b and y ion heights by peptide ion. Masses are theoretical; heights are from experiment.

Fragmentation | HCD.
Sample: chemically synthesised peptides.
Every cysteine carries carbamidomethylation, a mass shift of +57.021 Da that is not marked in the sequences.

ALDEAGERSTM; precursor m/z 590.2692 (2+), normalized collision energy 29
```
150.058,"10" = y1
185.128,"39" = b2
251.106,"5" = y2
300.155,"25" = b3
429.198,"9" = b4
494.239,"10" = y4
500.235,"4" = b5
554.751,"3" = y10++
623.282,"8" = y5
680.303,"73" = y6
751.340,"58" = y7
842.400,"4" = b8
880.383,"35" = y8
929.432,"4" = b9
995.410,"100" = y9
1030.480,"7" = b10
```

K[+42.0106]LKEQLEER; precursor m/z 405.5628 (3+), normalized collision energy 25
```
175.119,"12" = y1
271.171,"5" = b4++
273.648,"6" = y4++
284.197,"13" = b2
304.162,"40" = y2
335.200,"15" = b5++
391.742,"8" = b6++
412.292,"4" = b3
433.204,"100" = y3
456.263,"2" = b7++
466.246,"43" = y7++
522.788,"35" = y8++
541.334,"12" = b4
546.288,"47" = y4
669.393,"38" = b5
674.347,"6" = y5
782.477,"4" = b6
803.389,"10" = y6
```

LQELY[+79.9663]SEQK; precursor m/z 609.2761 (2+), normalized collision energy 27
```
147.113,"7" = y1
242.150,"100" = b2
275.171,"10" = y2
371.193,"30" = b3
404.214,"1" = y3
424.184,"8" = y6++
484.277,"4" = b4
488.705,"1" = y7++
491.246,"14" = y4
552.734,"20" = y8++
727.306,"3" = b5
734.276,"38" = y5
847.360,"45" = y6
976.402,"90" = y7
```

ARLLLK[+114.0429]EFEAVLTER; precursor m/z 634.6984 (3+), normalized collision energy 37
```
175.119,"32" = y1
228.146,"8" = b2
284.202,"3" = b5++
304.162,"8" = y2
341.230,"7" = b3
405.209,"26" = y3
405.271,"4" = b6++
454.314,"37" = b4
469.793,"4" = b7++
518.293,"66" = y4
543.327,"1" = b8++
567.398,"82" = b5
617.362,"58" = y5
643.367,"2" = b10++
688.399,"100" = y6
809.536,"15" = b6
817.441,"68" = y7
938.578,"21" = b7
964.510,"45" = y8
1085.647,"2" = b8
1093.552,"21" = y9
1214.689,"3" = b9
1285.726,"3" = b10
```

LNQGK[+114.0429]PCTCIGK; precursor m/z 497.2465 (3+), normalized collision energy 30
```
147.113,"8" = y1
204.134,"16" = y2
228.134,"18" = b2
317.218,"5" = y3
328.180,"2" = b5++
356.193,"6" = b3
413.214,"5" = b4
418.194,"61" = y7++
477.249,"10" = y4
539.263,"6" = y8++
567.773,"4" = y9++
578.297,"20" = y5
631.803,"7" = y10++
655.352,"8" = b5
688.824,"8" = y11++
738.327,"16" = y6
835.380,"100" = y7
1077.518,"1" = y8
1134.539,"4" = y9
```

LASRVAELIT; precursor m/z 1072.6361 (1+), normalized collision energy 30
```
185.128,"5" = b2
428.262,"34" = b4
527.330,"9" = b5
598.367,"8" = b6
727.410,"81" = b7
840.494,"41" = b8
953.578,"100" = b9
```

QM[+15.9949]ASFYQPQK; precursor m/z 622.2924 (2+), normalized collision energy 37
```
147.113,"8" = y1
275.171,"11" = y2
276.101,"7" = b2
372.224,"100" = y3
500.283,"2" = y4
663.346,"7" = y5
810.414,"5" = y6
897.446,"7" = y7
968.484,"9" = y8
```

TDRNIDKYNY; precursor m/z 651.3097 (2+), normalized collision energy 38
```
182.081,"34" = y1
296.124,"17" = y2
487.226,"27" = b4
503.751,"17" = b8++
560.773,"15" = b9++
600.310,"7" = b5
715.337,"100" = b6
843.432,"59" = b7
1006.495,"17" = b8
```

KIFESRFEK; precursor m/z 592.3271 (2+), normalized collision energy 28
```
147.113,"8" = y1
242.186,"10" = b2
276.155,"2" = y2
389.255,"2" = b3
471.738,"7" = y7++
519.274,"8" = b8++
528.280,"25" = y8++
666.357,"15" = y5
761.430,"2" = b6
795.400,"14" = y6
942.468,"100" = y7
1037.542,"9" = b8
1055.552,"42" = y8
```

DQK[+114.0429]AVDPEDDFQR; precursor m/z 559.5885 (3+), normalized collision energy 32
```
175.119,"13" = y1
244.093,"21" = b2
303.178,"7" = y2
450.246,"31" = y3
453.701,"73" = y7++
486.231,"20" = b3
511.215,"9" = y8++
557.268,"15" = b4
565.273,"37" = y4
656.336,"16" = b5
680.300,"100" = y5
717.336,"4" = y11++
771.363,"20" = b6
809.342,"49" = y6
906.395,"87" = y7
1021.422,"19" = y8
1120.491,"9" = y9
```

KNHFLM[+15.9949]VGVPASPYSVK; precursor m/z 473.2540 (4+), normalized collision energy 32
```
147.113,"22" = y1
246.181,"10" = y2
296.158,"1" = b7+++
297.168,"72" = y5++
315.165,"2" = b8+++
320.682,"8" = b5++
333.213,"37" = y3
340.684,"9" = y6++
380.204,"5" = b3
394.200,"25" = b6++
424.729,"20" = y8++
443.734,"16" = b7++
472.245,"84" = b8++
496.277,"40" = y4
521.779,"96" = b9++
527.273,"5" = b4
570.305,"7" = b10++
593.329,"100" = y5
605.824,"5" = b11++
640.357,"6" = b5
680.361,"43" = y6
682.368,"4" = y13++
751.398,"20" = y7
787.392,"9" = b6
848.451,"11" = y8
886.460,"5" = b7
943.482,"17" = b8
1042.550,"21" = b9
```

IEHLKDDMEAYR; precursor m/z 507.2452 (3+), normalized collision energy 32
```
175.119,"51" = y1
243.134,"28" = b2
335.155,"4" = y5++
338.182,"28" = y2
368.703,"4" = b6++
380.193,"46" = b3
409.219,"100" = y3
426.217,"24" = b7++
493.277,"10" = b4
514.229,"21" = y8++
538.262,"93" = y4
556.258,"5" = b9++
570.771,"14" = y9++
639.301,"78" = y10++
669.302,"46" = y5
703.822,"26" = y11++
736.399,"8" = b6
784.329,"23" = y6
851.426,"11" = b7
899.356,"40" = y7
1027.451,"43" = y8
1140.535,"23" = y9
```